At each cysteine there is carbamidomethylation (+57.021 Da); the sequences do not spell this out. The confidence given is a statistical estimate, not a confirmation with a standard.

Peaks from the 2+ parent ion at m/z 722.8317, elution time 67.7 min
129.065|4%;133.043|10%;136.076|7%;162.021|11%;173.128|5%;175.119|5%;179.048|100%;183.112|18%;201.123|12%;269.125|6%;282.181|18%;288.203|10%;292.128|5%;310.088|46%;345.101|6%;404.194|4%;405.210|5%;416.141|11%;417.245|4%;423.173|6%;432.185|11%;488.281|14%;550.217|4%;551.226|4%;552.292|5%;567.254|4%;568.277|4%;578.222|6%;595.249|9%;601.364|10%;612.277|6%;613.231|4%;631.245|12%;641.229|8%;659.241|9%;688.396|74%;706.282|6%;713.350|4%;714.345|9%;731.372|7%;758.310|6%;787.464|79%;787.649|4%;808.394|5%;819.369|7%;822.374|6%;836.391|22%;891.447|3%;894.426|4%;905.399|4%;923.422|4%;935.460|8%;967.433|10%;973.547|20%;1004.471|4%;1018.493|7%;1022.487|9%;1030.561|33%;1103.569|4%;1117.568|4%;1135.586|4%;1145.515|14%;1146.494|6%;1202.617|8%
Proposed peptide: VTVPGNYYQLMC
Probability: 0.99
Elemental formula: C64H97N15O19S2
Mass error: -2.6 ppm
Share of listed intensity explained: 39%
Backbone bonds with an ion: 6 of 11
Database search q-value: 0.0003
Protein match: IgGFc-binding protein (FCGBP, Q9Y6R7)
Precursor neutral mass: 1443.649 Da
Specificity: one end was not made by the enzyme
Order taken from the database: V1-T2, V3-Y7
Peak annotations: [(133.043, "imm(C(cam))"), (136.076, "imm(Y)"), (173.128, "a2"), (179.048, "y1"), (183.112, "b2-H2O"), (201.123, "b2"), (269.125, "int PGN"), (282.181, "b3-H2O"), (310.088, "y2"), (405.210, "int YQL"), (423.173, "y3"), (432.185, "int PGNY"), (551.226, "y4"), (568.277, "int YYQL"), (595.249, "int PGNYY"), (713.350, "b7-H2O"), (714.345, "b7-NH3"), (731.372, "b7"), (894.426, "b8"), (1004.471, "b9-H2O"), (1022.487, "b9"), (1117.568, "b10-H2O"), (1135.586, "b10")]

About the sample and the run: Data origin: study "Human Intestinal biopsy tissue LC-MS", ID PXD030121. The sample material stems from Homo sapiens. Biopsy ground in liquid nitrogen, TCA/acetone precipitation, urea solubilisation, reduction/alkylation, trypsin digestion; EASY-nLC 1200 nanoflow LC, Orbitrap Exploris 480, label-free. The protein sample was treated with trypsin for digestion. The measurements used Orbitrap Exploris 480 as the mass spectrometer and HCD for fragmentation.